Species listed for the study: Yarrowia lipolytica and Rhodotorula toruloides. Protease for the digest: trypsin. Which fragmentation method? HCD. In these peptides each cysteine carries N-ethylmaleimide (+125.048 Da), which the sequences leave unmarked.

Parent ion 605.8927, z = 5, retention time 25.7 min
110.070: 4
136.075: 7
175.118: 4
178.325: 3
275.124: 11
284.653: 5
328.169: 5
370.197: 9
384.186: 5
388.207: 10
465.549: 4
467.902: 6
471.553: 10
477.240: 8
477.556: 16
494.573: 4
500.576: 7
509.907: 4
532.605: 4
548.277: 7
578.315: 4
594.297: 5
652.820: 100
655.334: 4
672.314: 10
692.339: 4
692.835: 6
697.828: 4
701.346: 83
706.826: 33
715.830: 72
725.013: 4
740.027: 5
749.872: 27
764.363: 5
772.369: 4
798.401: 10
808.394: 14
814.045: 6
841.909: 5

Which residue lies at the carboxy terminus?
Arginine, R.

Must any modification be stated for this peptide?
No, nothing to report.

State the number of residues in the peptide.
26 residues.

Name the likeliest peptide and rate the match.
HHLPTSYQQHNSPPPPQRDPYASSQR
Estimated confidence: 99%

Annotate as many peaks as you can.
{"175.118": "y1", "477.240": "y4", "548.277": "y5", "808.394": "y7", "652.820": "y11^2", "701.346": "y12^2", "467.902": "y12^3", "749.872": "y13^2", "798.401": "y14^2", "532.605": "y14^3", "841.909": "y15^2", "814.045": "y21^3", "275.124": "b2", "388.207": "b3", "672.314": "b11^2", "715.830": "b12^2", "477.556": "b12^3", "764.363": "b13^2", "509.907": "b13^3", "740.027": "b19^3", "772.369": "b20^3", "692.339": "y12-H2O^2", "692.835": "y12-NH3^2", "370.197": "b3-H2O", "284.653": "b5-H2O^2", "655.334": "b6-H2O", "328.169": "b6-H2O^2", "706.826": "b12-H2O^2", "594.297": "PPQRD internal", "110.070": "immonium H", "136.075": "immonium Y"}

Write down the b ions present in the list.
b2, b3, b11, b12, b13, b19 and b20.